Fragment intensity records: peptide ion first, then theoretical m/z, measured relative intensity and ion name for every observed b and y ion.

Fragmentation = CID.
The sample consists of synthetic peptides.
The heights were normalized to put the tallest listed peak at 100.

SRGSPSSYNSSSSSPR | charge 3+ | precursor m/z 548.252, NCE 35
175.1190	1 (y_1)
243.1270	1 (b_5 2+)
244.1404	1 (b_2)
267.1375	1 (y_5 2+)
272.1717	5 (y_2)
286.6430	1 (b_6 2+)
301.1619	1 (b_3)
310.6536	1 (y_6 2+)
330.1590	1 (b_7 2+)
354.1696	1 (y_7 2+)
359.2037	8 (y_3)
388.1939	2 (b_4)
411.1910	9 (y_8 2+)
411.6907	9 (b_8 2+)
446.2358	15 (y_4)
468.7121	15 (b_9 2+)
485.2467	1 (b_5)
492.7227	1 (y_9 2+)
512.2281	21 (b_10 2+)
533.2678	18 (y_5)
536.2387	100 (y_10 2+)
555.7441	2 (b_11 2+)
572.2787	3 (b_6)
599.2602	12 (b_12 2+)
620.2998	12 (y_6)
628.2811	1 (y_12 2+)
642.7762	9 (b_13 2+)
659.3107	4 (b_7)
686.2922	7 (b_14 2+)
700.3079	1 (y_14 2+)
707.3318	8 (y_7)
734.8186	1 (b_15 2+)
821.3748	5 (y_8)
822.3741	7 (b_8)
936.4170	2 (b_9)
984.4381	1 (y_9)
1023.4490	1 (b_10)
1071.4701	1 (y_10)
1110.4811	1 (b_11)

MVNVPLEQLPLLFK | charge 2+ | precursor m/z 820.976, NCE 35
231.1162	1 (b_2)
294.1812	2 (y_2)
345.1591	14 (b_3)
407.2653	1 (y_3)
429.7760	1 (y_7 2+)
444.2275	16 (b_4)
494.2973	1 (y_8 2+)
520.3494	1 (y_4)
541.2803	1 (b_5)
550.8394	1 (y_9 2+)
599.3657	14 (y_10 2+)
617.4021	11 (y_5)
654.3643	1 (b_6)
705.9214	2 (y_12 2+)
730.4861	4 (y_6)
755.4556	1 (y_13 2+)
783.4069	3 (b_7)
858.5447	4 (y_7)
911.4655	2 (b_8)
987.5873	3 (y_8)
1024.5496	7 (b_9)
1100.6714	2 (y_9)
1121.6023	1 (b_10)
1197.7241	100 (y_10)
1234.6864	1 (b_11)
1296.7926	4 (y_11)
1347.7705	4 (b_12)
1410.8356	2 (y_12)
1494.8389	4 (b_13)
1509.9039	1 (y_13)

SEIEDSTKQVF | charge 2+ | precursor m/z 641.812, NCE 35
217.0819	3 (b_2)
265.1547	7 (y_2)
311.6816	1 (y_5 2+)
330.1660	2 (b_3)
355.1976	1 (y_6 2+)
393.2133	2 (y_3)
412.7111	1 (y_7 2+)
445.7087	1 (b_8 2+)
459.2086	3 (b_4)
477.2324	1 (y_8 2+)
509.7380	42 (b_9 2+)
521.3082	3 (y_4)
533.7744	5 (y_9 2+)
559.2722	100 (b_10 2+)
574.2355	3 (b_5)
598.2957	1 (y_10 2+)
622.3559	2 (y_5)
661.2675	2 (b_6)
709.3879	2 (y_6)
762.3152	3 (b_7)
824.4149	4 (y_7)
890.4102	10 (b_8)
953.4575	5 (y_8)
1018.4688	40 (b_9)
1066.5415	3 (y_9)
1117.5371	23 (b_10)

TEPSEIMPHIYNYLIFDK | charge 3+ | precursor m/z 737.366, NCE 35
231.0975	4 (b_2)
262.1397	1 (y_2)
328.1503	1 (b_3)
409.2082	3 (y_3)
415.1823	1 (b_4)
511.7342	1 (b_9 2+)
522.2922	1 (y_4)
538.2766	1 (y_8 2+)
544.2249	1 (b_5)
568.2762	1 (b_10 2+)
657.3090	1 (b_6)
663.3481	1 (y_10 2+)
706.8294	1 (b_12 2+)
711.8745	2 (y_11 2+)
777.3947	2 (y_12 2+)
788.3495	1 (b_7)
788.3610	1 (b_13 2+)
798.4396	1 (y_6)
833.9367	2 (y_13 2+)
885.4022	1 (b_8)
898.4580	1 (y_14 2+)
901.4451	1 (b_15 2+)
912.4825	1 (y_7)
941.9741	2 (y_15 2+)
974.9793	1 (b_16 2+)
990.5004	100 (y_16 2+)
1022.4612	1 (b_9)
1032.4928	1 (b_17 2+)
1055.0217	1 (y_17 2+)
1075.5459	1 (y_8)
1325.6888	1 (y_10)
1422.7416	1 (y_11)
1553.7821	1 (y_12)

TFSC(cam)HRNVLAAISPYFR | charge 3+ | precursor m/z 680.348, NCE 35
243.1290	1 (y_3 2+)
249.1234	2 (b_2)
291.6554	2 (y_4 2+)
317.1261	1 (b_5 2+)
322.1874	1 (y_2)
335.1714	1 (y_5 2+)
336.1554	1 (b_3)
395.1767	1 (b_6 2+)
427.2320	1 (y_7 2+)
452.1982	4 (b_7 2+)
462.7505	1 (y_8 2+)
485.2507	1 (y_3)
496.1860	1 (b_4)
501.7323	33 (b_8 2+)
519.2925	2 (y_9 2+)
558.2744	45 (b_9 2+)
582.3035	29 (y_4)
593.7929	61 (b_10 2+)
629.3115	100 (b_11 2+)
633.2449	2 (b_5)
669.3355	50 (y_5)
685.8535	4 (b_12 2+)
703.8988	2 (y_12 2+)
729.3695	23 (b_13 2+)
772.4282	3 (y_13 2+)
777.8959	2 (b_14 2+)
782.4196	27 (y_6)
789.3461	2 (b_6)
852.4435	4 (y_14 2+)
853.4567	26 (y_7)
859.4276	3 (b_15 2+)
895.9596	23 (y_15 2+)
903.3890	2 (b_7)
924.4938	28 (y_8)
1002.4574	2 (b_8)
1037.5779	9 (y_9)
1115.5415	2 (b_9)
1136.6462	1 (y_10)
1186.5786	1 (b_10)
1250.6892	1 (y_11)
1257.6157	1 (b_11)
1370.6997	1 (b_12)
1457.7318	1 (b_13)

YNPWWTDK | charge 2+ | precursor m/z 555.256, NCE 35
262.1397	1 (y_2)
275.1370	1 (y_4 2+)
278.1135	37 (b_2)
363.1874	2 (y_3)
368.1767	1 (y_5 2+)
375.1663	1 (b_3)
416.7030	14 (y_6 2+)
473.7245	2 (y_7 2+)
549.2667	2 (y_4)
561.2456	1 (b_4)
735.3461	2 (y_5)
747.3250	1 (b_5)
832.3988	100 (y_6)
848.3726	1 (b_6)
946.4418	1 (y_7)
963.3995	1 (b_7)

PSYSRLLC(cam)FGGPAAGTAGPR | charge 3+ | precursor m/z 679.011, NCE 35
251.1426	1 (y_5 2+)
272.1717	6 (y_2)
296.1479	4 (b_5 2+)
315.1719	1 (y_7 2+)
329.1932	8 (y_3)
348.1554	11 (b_3)
352.6899	1 (b_6 2+)
399.2169	40 (y_9 2+)
400.2303	13 (y_4)
409.2320	7 (b_7 2+)
427.7276	10 (y_10 2+)
435.1874	3 (b_4)
456.2383	4 (y_11 2+)
489.2473	17 (b_8 2+)
501.2780	20 (y_5)
529.7725	16 (y_12 2+)
558.2994	100 (y_6)
562.7815	14 (b_9 2+)
591.2885	15 (b_5)
591.2922	15 (b_10 2+)
609.7878	12 (y_13 2+)
619.8030	14 (b_11 2+)
629.3365	60 (y_7)
666.3299	17 (y_14 2+)
668.3293	19 (b_12 2+)
700.3737	13 (y_8)
703.8479	15 (b_13 2+)
704.3726	23 (b_6)
739.3665	47 (b_14 2+)
767.8772	7 (b_15 2+)
797.4265	44 (y_9)
800.9225	7 (y_16 2+)
817.4567	16 (b_7)
818.4011	16 (b_16 2+)
844.4385	29 (y_17 2+)
853.9196	10 (b_17 2+)
854.4479	25 (y_10)
882.4303	12 (b_18 2+)
911.4694	41 (y_11)
925.9702	47 (y_18 2+)
930.9567	12 (b_19 2+)
969.4861	21 (y_19 2+)
977.4873	3 (b_8)
1058.5377	6 (y_12)
1124.5558	5 (b_9)
1181.5771	8 (b_10)
1218.5684	4 (y_13)
1238.5986	17 (b_11)
1331.6525	1 (y_14)
1335.6514	1 (b_12)

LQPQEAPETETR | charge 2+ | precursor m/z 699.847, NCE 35
242.1499	15 (b_2)
276.1666	3 (y_2)
339.2027	1 (b_3)
366.6798	1 (y_6 2+)
405.2092	1 (y_3)
467.2613	1 (b_4)
506.2569	2 (y_4)
530.7489	1 (y_9 2+)
596.3038	6 (b_5)
635.2995	1 (y_5)
643.3046	2 (y_11 2+)
667.3409	15 (b_6)
732.3522	31 (y_6)
764.3937	1 (b_7)
803.3893	17 (y_7)
893.4363	1 (b_8)
932.4319	14 (y_8)
994.4840	1 (b_9)
1060.4906	2 (y_9)
1123.5266	1 (b_10)
1157.5433	100 (y_10)
1224.5742	1 (b_11)

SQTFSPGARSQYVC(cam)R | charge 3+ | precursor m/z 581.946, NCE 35
168.0784	1 (y_2 2+)
175.1190	1 (y_1)
216.0979	10 (b_2)
299.1443	2 (y_4 2+)
317.1456	3 (b_3)
335.1496	1 (y_2)
363.1736	1 (y_5 2+)
434.2180	1 (y_3)
464.2140	1 (b_4)
466.7329	1 (b_9 2+)
484.7402	1 (y_7 2+)
510.2489	1 (b_10 2+)
520.2587	1 (y_8 2+)
548.7695	1 (y_9 2+)
551.2460	3 (b_5)
574.2782	1 (b_11 2+)
597.2814	22 (y_4)
597.2958	22 (y_10 2+)
640.8118	14 (y_11 2+)
648.2988	1 (b_6)
655.8098	1 (b_12 2+)
705.3203	1 (b_7)
705.3441	1 (b_13 2+)
714.3461	63 (y_12 2+)
725.3399	1 (y_5)
764.8699	100 (y_13 2+)
776.3574	1 (b_8)
785.3594	1 (b_14 2+)
812.3719	1 (y_6)
828.8992	1 (y_14 2+)
932.4584	1 (b_9)
1019.4905	1 (b_10)
1039.5101	1 (y_8)
1147.5491	1 (b_11)
1193.5844	1 (y_10)
1280.6165	1 (y_11)

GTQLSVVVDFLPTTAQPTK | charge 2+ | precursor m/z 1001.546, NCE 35
287.1350	1 (b_3)
345.2133	5 (y_3)
400.2191	1 (b_4)
473.2718	3 (y_4)
487.2511	1 (b_5)
544.3090	2 (y_5)
552.3084	1 (y_10 2+)
586.3195	3 (b_6)
609.8219	1 (y_11 2+)
645.3566	2 (y_6)
659.3561	1 (y_12 2+)
685.3879	5 (b_7)
746.4043	2 (y_7)
758.4245	1 (y_14 2+)
784.4564	9 (b_8)
843.4570	100 (y_8)
899.4833	5 (b_9)
956.5411	26 (y_9)
1046.5516	12 (b_10)
1103.6095	13 (y_10)
1159.6357	40 (b_11)
1218.6365	27 (y_11)
1256.6885	1 (b_12)
1317.7048	19 (y_12)
1357.7362	1 (b_13)
1416.7733	18 (y_13)
1458.7838	1 (b_14)
1515.8417	2 (y_14)
1529.8210	4 (b_15)
1602.8738	2 (y_15)
1657.8795	11 (b_16)
1715.9578	1 (y_16)
1754.9324	1 (b_17)
1855.9800	1 (b_18)

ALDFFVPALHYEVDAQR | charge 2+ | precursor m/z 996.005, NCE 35
300.1554	1 (b_3)
303.1775	1 (y_2)
374.2146	5 (y_3)
447.2238	1 (b_4)
489.2416	2 (y_4)
509.2411	3 (y_8 2+)
556.3004	1 (b_10 2+)
588.3100	3 (y_5)
594.2922	6 (b_5)
601.3016	1 (y_10 2+)
649.8280	14 (y_11 2+)
693.3607	7 (b_6)
699.3622	6 (y_12 2+)
702.3533	1 (b_12 2+)
717.3526	3 (y_6)
772.8964	1 (y_13 2+)
790.4134	1 (b_7)
809.4010	1 (b_14 2+)
844.9196	1 (b_15 2+)
846.4307	12 (y_14 2+)
861.4505	2 (b_8)
880.4159	8 (y_7)
903.9441	4 (y_15 2+)
908.9489	1 (b_16 2+)
960.4861	1 (y_16 2+)
974.5346	3 (b_9)
1017.4749	16 (y_8)
1111.5935	4 (b_10)
1130.5588	4 (y_9)
1201.5961	3 (y_10)
1274.6569	2 (b_11)
1298.6488	100 (y_11)
1397.7172	10 (y_12)
1403.6995	2 (b_12)
1502.7678	2 (b_13)
1544.7856	3 (y_13)
1617.7948	6 (b_14)
1688.8319	1 (b_15)
1691.8540	1 (y_14)
1806.8810	1 (y_15)
1816.8905	1 (b_16)

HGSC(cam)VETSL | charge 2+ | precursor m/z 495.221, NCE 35
195.0876	1 (b_2)
219.1339	43 (y_2)
271.1130	1 (b_5 2+)
282.1197	1 (b_3)
320.1816	40 (y_3)
335.6343	1 (b_6 2+)
386.1581	10 (b_7 2+)
429.6742	100 (b_8 2+)
442.1503	4 (b_4)
449.2242	24 (y_4)
541.2188	33 (b_5)
548.2926	3 (y_5)
670.2614	66 (b_6)
708.3232	1 (y_6)
771.3090	94 (b_7)
795.3553	1 (y_7)
852.3768	1 (y_8)
858.3411	77 (b_8)

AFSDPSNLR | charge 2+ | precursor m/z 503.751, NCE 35
175.1190	2 (y_1)
219.1128	26 (b_2)
245.1426	1 (y_4 2+)
288.2030	4 (y_2)
293.6690	7 (y_5 2+)
306.1448	9 (b_3)
351.1825	1 (y_6 2+)
394.6985	5 (y_7 2+)
421.1718	31 (b_4)
468.2327	7 (y_8 2+)
489.2780	3 (y_4)
518.2245	1 (b_5)
586.3307	65 (y_5)
605.2566	2 (b_6)
701.3577	19 (y_6)
719.2995	2 (b_7)
788.3897	100 (y_7)
832.3835	2 (b_8)
935.4581	1 (y_8)

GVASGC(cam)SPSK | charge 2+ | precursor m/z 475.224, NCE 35
147.1128	5 (y_1)
157.0972	21 (b_2)
228.1343	22 (b_3)
234.1448	4 (y_2)
289.6338	2 (y_5 2+)
315.1663	22 (b_4)
318.1445	2 (y_6 2+)
331.1976	11 (y_3)
361.6605	5 (y_7 2+)
372.1878	8 (b_5)
397.1791	95 (y_8 2+)
418.2296	19 (y_4)
446.7133	70 (y_9 2+)
532.2184	10 (b_6)
578.2603	19 (y_5)
619.2504	9 (b_7)
635.2817	61 (y_6)
716.3032	5 (b_8)
722.3138	83 (y_7)
793.3509	100 (y_8)
803.3352	7 (b_9)
892.4193	1 (y_9)